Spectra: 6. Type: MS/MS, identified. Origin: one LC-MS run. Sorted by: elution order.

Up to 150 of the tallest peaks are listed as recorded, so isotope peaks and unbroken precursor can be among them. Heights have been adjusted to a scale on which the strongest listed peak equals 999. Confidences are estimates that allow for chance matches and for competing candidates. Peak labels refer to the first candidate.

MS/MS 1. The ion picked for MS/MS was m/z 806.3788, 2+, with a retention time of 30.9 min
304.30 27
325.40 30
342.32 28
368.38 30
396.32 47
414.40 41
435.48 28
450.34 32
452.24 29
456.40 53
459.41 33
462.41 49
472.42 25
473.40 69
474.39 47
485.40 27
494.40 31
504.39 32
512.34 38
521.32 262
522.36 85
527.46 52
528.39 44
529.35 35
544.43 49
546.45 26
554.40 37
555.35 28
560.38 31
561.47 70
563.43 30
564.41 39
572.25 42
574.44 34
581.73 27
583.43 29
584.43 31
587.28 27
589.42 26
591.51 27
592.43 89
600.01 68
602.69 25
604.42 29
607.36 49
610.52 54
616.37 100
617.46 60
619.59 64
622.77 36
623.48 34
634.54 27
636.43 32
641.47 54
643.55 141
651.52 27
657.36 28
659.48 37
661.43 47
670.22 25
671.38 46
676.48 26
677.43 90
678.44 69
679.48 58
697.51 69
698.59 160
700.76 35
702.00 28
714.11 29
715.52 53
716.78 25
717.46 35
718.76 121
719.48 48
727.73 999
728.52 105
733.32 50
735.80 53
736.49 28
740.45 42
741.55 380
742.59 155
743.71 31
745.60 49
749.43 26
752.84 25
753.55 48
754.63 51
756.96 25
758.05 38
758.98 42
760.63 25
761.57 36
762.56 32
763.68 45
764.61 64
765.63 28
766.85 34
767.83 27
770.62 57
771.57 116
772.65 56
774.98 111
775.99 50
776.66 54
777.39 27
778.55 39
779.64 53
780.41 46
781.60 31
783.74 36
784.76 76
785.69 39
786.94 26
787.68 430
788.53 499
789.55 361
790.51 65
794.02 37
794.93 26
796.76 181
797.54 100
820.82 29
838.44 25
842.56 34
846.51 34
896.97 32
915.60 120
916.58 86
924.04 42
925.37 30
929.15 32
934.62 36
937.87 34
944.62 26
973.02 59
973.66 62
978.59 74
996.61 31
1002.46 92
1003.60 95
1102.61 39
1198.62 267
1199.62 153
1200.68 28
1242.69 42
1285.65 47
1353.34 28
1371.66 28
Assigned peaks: 727.73 y14++; 1198.62 y11; 1199.62 y11 isotope; 643.55 y12++; 915.60 y8; 616.37 y5; 1002.46 y9; 592.43 b7-H2O; 916.58 y8 isotope; 697.51 b8; 610.52 b7; 456.40 y4; 396.32 b5-H2O; 1285.65 y12; 414.40 b5; 996.61 b11
Possible peptides:
- ASPASPVSPSDC[+57.0215]PSPR: confident

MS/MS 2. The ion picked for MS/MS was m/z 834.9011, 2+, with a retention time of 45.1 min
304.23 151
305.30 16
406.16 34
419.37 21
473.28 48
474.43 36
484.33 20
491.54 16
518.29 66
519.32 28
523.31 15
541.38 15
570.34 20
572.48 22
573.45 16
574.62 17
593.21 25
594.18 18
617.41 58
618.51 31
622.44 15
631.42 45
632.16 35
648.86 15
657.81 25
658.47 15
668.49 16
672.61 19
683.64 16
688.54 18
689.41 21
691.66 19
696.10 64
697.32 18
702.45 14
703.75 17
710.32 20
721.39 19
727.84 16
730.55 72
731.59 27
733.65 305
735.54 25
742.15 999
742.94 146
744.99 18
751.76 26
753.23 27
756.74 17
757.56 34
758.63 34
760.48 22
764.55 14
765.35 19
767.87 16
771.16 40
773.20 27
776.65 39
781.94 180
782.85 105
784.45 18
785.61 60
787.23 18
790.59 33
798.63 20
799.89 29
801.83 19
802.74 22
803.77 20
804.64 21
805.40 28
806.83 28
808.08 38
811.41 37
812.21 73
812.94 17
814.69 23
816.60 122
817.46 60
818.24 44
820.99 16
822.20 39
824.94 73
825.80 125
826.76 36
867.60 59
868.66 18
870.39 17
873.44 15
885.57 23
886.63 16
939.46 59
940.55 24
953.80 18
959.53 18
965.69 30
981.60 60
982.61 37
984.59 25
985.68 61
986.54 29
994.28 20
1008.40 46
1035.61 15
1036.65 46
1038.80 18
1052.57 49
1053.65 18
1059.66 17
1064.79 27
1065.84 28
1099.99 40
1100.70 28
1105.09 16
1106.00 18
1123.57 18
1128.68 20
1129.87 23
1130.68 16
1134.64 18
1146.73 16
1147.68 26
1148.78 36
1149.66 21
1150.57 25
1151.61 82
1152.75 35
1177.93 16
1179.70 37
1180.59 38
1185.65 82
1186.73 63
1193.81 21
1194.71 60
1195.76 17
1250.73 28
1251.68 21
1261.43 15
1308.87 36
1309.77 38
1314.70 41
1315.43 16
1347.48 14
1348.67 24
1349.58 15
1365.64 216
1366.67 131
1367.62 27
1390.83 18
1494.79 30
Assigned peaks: 742.15 y13++; 1365.64 b13; 304.23 y2; 1366.67 b13 isotope; 825.80 precursor-H2O++; 1185.65 y10; 1151.61 b11; 730.55 y6; 518.29 y4; 1186.73 y10 isotope; 981.60 y8; 939.46 b9; 867.60 y7; 617.41 y5; 1052.57 b10; 1314.70 y11; 982.61 y8 isotope; 1152.75 b11 isotope; 618.51 y5 isotope; 1494.79 b14; 519.32 y4 isotope; 1250.73 b12; 731.59 y6 isotope; 940.55 b9 isotope; 1348.67 b13-NH3; 1251.68 b12 isotope; 419.37 y3; 1128.68 y9; 484.33 b5; 1053.65 b10 isotope; 868.66 y7 isotope; 1349.58 b13-NH3 isotope
Possible peptides:
- GEPAEGFNHLVVDER: confident

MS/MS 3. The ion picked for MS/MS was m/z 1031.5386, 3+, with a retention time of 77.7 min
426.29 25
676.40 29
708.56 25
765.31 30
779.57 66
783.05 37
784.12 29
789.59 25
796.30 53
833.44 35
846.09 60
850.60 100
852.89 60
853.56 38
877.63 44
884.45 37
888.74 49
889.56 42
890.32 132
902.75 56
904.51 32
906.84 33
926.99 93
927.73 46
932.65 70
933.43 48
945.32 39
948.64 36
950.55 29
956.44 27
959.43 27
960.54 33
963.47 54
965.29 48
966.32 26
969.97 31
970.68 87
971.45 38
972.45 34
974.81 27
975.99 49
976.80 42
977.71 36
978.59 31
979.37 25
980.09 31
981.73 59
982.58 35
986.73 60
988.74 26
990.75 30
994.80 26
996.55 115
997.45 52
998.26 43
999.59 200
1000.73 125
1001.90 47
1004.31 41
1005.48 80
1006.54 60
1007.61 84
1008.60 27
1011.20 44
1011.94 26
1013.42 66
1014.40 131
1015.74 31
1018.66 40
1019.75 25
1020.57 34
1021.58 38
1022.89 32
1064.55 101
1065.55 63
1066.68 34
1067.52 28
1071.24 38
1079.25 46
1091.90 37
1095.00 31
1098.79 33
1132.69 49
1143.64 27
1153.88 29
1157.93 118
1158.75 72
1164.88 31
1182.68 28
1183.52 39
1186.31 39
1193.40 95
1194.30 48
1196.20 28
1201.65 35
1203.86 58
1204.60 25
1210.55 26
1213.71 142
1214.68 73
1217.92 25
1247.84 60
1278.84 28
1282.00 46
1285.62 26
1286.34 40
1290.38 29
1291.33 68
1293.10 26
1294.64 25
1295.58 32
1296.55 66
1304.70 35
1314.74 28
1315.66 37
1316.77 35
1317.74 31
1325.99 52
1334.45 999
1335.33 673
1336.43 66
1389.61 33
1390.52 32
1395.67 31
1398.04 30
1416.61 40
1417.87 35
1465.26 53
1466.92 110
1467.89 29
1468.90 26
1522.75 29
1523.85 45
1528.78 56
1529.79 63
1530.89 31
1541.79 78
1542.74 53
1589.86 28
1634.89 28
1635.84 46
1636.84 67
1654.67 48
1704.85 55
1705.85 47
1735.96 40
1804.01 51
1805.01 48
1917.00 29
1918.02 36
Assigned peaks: 1334.45 y25++; 1157.93 y21++; 1193.40 y22++; 779.57 b8; 1529.79 y14 isotope; 1528.78 y14; 1804.01 y16; 1132.69 y10; 1805.01 y16 isotope; 1417.87 b14; 904.51 y8; 676.40 y6; 426.29 b4
Possible peptides:
- ALLQPGQAPDIANKFPDLAVEDLETDALK: fairly confident

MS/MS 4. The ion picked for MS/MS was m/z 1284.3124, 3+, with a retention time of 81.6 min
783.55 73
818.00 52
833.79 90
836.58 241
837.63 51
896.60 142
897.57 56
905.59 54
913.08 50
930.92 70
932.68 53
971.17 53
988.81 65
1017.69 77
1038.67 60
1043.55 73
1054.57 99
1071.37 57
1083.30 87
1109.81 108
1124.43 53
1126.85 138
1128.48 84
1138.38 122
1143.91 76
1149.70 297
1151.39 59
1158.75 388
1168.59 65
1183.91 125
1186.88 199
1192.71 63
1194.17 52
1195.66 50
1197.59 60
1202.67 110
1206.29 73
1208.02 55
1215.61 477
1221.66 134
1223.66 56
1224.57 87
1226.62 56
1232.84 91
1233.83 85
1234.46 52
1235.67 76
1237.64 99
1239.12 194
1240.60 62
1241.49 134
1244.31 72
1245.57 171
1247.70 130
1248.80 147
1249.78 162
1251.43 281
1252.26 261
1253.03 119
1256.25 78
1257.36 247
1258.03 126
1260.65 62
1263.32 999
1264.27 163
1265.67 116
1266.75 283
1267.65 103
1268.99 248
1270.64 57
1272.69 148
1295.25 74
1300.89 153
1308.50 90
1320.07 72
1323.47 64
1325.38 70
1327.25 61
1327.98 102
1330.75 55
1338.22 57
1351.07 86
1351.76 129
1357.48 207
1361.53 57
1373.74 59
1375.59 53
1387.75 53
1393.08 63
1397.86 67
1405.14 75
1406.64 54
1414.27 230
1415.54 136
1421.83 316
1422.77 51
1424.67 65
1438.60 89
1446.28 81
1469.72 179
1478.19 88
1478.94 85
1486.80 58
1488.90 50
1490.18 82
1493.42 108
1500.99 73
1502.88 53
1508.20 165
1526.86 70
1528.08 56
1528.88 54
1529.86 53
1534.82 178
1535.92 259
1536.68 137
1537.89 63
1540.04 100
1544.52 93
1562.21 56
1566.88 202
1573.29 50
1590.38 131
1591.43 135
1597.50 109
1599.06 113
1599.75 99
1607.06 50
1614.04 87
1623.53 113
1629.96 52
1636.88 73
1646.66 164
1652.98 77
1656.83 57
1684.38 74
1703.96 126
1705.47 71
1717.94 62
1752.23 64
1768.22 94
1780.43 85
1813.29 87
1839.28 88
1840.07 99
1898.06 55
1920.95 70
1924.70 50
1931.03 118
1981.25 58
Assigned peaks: 1263.32 y22-H2O++; 1215.61 y21++; 1158.75 y20++; 1421.83 b12; 1535.92 b13; 836.58 y6; 1414.27 y25++; 1357.48 y24++; 1534.82 y27++; 1300.89 y23++; 896.60 b7; 1415.54 y11; 1703.96 b15; 1931.03 b17; 1599.06 y28++; 1478.19 y26++; 1839.28 b32++; 783.55 b6; 1920.95 y16; 1038.67 y8; 897.57 b7 isotope; 1629.96 y13; 1422.77 b12 isotope; 837.63 y6 isotope
Possible peptides:
- FQEHLQLQNLGINPANIGFSTLTM[+15.9949]ESDKFIC[+57.0215]IR: confident

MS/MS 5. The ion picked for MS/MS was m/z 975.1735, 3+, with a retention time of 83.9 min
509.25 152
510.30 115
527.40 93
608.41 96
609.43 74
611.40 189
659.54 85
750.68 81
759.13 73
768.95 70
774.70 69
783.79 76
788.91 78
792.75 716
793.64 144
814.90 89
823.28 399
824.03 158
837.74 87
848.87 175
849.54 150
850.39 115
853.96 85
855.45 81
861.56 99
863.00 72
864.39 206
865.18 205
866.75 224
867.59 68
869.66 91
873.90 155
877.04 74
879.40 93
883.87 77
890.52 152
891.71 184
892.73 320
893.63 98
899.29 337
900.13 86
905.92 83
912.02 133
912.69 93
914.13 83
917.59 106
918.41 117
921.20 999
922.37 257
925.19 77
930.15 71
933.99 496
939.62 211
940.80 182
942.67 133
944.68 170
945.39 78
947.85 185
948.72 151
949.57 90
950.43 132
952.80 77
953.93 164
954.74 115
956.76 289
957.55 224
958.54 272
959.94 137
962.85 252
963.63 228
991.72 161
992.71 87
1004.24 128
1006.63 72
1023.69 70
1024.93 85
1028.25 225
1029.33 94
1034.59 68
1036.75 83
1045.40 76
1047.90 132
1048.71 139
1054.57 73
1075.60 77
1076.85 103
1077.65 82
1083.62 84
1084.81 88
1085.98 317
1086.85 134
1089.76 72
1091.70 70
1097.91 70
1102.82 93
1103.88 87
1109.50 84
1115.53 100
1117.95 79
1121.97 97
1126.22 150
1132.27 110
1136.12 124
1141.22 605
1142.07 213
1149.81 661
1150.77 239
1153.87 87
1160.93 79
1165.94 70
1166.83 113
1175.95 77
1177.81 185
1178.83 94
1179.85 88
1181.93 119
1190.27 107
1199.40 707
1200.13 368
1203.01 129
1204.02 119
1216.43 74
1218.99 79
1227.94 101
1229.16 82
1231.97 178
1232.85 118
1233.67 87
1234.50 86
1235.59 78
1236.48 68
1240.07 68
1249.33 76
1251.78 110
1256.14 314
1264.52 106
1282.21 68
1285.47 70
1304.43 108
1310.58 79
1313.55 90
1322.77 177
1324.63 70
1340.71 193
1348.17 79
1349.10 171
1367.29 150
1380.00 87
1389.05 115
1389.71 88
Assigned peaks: 921.20 y17++; 792.75 y14++; 1199.40 y22++; 1149.81 y21++; 899.29 y25+++; 892.73 y16++; 1085.98 y20++; 1256.14 y23++; 1028.25 y19++; 1340.71 b13; 527.40 b5; 659.54 y6; 1083.62 b10; 1348.17 y25++; 1075.60 b20++
Possible peptides:
- EVANLVQDTLGSLPTIM[+15.9949]HVDDSLQAIK: fairly confident

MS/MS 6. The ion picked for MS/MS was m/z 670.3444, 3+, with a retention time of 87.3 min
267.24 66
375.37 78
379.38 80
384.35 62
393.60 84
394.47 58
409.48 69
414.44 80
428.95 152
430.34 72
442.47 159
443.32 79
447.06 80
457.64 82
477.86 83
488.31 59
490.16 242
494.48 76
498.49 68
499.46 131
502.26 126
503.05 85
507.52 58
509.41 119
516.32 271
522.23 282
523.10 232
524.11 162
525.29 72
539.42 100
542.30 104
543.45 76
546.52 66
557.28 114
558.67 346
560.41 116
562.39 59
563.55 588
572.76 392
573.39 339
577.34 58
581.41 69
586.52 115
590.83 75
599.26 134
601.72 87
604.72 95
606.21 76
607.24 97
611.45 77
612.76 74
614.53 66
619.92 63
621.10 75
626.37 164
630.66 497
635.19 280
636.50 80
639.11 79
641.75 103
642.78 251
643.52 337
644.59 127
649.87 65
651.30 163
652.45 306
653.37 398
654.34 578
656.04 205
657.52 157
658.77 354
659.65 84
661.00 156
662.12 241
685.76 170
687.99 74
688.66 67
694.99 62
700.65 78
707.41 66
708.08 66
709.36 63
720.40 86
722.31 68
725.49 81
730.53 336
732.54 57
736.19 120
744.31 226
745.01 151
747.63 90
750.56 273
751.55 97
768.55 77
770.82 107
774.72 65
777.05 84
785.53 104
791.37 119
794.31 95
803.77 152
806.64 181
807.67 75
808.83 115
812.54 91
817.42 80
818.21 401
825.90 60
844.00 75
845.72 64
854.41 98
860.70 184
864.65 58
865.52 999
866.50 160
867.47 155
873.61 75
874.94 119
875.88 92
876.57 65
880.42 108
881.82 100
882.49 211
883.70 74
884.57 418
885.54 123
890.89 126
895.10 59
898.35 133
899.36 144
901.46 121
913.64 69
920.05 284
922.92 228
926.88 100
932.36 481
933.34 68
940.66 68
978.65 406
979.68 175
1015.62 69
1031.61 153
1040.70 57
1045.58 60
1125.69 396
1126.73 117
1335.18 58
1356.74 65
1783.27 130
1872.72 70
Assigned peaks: 865.52 y7; 563.55 y9++; 630.66 b10++; 932.36 b15++; 884.57 b7; 978.65 y8; 818.21 b13++; 1125.69 y9; 572.76 b9++; 750.56 y6; 516.32 b8++; 490.16 y8++; 882.49 b14++ or y14-H2O++; 979.68 y8 isotope; 1031.61 b8; 599.26 b5; 885.54 b7 isotope; 1126.73 y9 isotope; 785.53 b6; 751.55 y6 isotope; 375.37 y3; 873.61 b14-H2O++; 687.99 b11++; 581.41 b5-H2O; 1356.74 b11-H2O; 732.54 y6-H2O
Possible peptides:
- VQHFSWVFLDDIFEVK: confident

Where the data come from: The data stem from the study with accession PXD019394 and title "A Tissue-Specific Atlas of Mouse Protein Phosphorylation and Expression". Organism: Mus musculus. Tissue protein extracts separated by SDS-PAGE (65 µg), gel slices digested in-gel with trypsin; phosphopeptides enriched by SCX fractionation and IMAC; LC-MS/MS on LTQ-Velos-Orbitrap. Experimental condition: run type: fraction series; material: brain; extract: whole proteome, in-gel tryptic digest; fraction: 3. The peptides come from proteins digested with trypsin. Fragmentation was done with CID. The fragment scans are low resolution (about ±0.5 m/z).